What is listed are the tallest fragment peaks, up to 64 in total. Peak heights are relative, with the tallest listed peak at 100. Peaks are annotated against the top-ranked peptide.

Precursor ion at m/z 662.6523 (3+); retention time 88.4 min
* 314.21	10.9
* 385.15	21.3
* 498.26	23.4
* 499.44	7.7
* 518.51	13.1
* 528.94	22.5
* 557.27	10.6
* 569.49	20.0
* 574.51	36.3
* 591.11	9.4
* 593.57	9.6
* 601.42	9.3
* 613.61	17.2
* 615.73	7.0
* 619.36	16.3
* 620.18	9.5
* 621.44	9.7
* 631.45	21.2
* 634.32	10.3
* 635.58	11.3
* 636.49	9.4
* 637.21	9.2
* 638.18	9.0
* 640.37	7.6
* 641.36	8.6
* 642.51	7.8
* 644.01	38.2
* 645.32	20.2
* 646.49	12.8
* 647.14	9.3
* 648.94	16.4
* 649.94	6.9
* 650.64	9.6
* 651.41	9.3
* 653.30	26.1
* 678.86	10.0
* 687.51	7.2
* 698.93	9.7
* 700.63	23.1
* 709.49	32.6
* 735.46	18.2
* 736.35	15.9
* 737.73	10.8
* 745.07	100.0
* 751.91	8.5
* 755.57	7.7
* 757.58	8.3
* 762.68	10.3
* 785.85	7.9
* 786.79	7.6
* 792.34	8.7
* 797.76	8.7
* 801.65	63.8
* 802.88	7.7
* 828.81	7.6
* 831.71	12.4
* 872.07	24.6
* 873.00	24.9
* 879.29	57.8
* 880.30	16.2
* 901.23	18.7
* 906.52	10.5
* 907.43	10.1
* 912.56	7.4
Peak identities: b3 at 314.21 | b5 at 498.26 | b5 13C at 499.44 | y11++ at 528.94 | b6 at 569.49 | y12++ at 593.57 | y13++ at 644.01 | b14++ at 650.64 | y6 at 687.51 | b7 or y14-H2O++ at 700.63 | y14++ at 709.49 | y15++ at 745.07 | b16-H2O++ at 755.57 | y7-NH3 at 757.58 | y16++ or b8 at 801.65 | y8 at 831.71 | b19++ at 906.52 | b9-H2O at 912.56
Sequence: C(pyrocam)IGAIAMTEPGAGSDLQGVR
Chance of being right: 35%
Competing matches: none found
Neutral mass: 1984.935 Da

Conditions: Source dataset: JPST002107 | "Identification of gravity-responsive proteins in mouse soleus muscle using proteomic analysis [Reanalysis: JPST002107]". Sample species: Mus musculus. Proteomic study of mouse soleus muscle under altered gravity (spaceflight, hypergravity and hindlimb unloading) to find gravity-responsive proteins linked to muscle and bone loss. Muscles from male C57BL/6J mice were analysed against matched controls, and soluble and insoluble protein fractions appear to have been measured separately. Proteins were cut into peptides with trypsin. Spectra from LTQ Orbitrap Elite. Fragment tolerance: 0.5 m/z.